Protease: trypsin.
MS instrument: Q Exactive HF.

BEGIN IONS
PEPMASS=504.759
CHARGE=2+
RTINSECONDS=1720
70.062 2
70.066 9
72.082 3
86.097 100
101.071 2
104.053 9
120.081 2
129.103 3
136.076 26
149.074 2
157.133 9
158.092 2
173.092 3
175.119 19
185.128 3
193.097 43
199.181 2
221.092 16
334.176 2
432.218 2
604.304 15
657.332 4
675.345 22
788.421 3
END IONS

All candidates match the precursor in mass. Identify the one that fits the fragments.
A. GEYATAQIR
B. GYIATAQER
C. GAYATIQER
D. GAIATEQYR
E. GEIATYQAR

Candidate B.

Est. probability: 99%
Fragment ions: y1 (175.119); y3 (432.218); y5 (604.304); y6 (675.345); y7 (788.421); b2 (221.092); b3 (334.176); y1-NH3 (158.092); y6-H2O (657.332); a2 (193.097); internal IA-CO (157.133); internal AT (173.092); internal IA (185.128); L/I immonium (86.097); Q immonium (101.071); Y immonium (136.076)